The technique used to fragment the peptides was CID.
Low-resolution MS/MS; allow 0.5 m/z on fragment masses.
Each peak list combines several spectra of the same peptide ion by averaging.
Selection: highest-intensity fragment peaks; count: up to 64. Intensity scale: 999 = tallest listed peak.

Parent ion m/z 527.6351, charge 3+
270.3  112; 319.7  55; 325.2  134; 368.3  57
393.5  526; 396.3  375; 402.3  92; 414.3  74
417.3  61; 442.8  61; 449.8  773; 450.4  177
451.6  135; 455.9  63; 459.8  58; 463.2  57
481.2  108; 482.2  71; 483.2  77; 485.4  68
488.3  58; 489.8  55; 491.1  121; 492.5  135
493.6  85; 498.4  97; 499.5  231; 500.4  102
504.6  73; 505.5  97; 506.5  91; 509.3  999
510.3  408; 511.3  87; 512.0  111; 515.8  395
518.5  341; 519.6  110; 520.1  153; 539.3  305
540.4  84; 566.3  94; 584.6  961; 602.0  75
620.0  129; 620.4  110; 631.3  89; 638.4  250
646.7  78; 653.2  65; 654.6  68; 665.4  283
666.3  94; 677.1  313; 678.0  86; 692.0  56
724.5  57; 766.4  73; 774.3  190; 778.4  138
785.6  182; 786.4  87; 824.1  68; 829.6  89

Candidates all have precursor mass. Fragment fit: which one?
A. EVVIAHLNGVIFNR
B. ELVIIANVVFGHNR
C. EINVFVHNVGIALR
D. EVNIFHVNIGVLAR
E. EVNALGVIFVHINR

The answer is E. Totals of matched b and y ions: 4 for A, 4 for B, 2 for C, 5 for D and 14 for E.

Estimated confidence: 0.99
Ions assigned: 402.3 y3, 539.3 y4, 270.3 y4²⁺, 638.4 y5, 785.6 y6, 393.5 y6²⁺, 449.8 y7²⁺, 499.5 y8²⁺, 584.6 y10²⁺, 620.0 y11²⁺, 677.1 y12²⁺, 414.3 b4, 325.2 b3-H2O, 396.3 b4-H2O, 509.3 b5-H2O, 566.3 b6-H2O, 510.3 b5-H2O 13C, 540.4 y4 13C, 786.4 y6 13C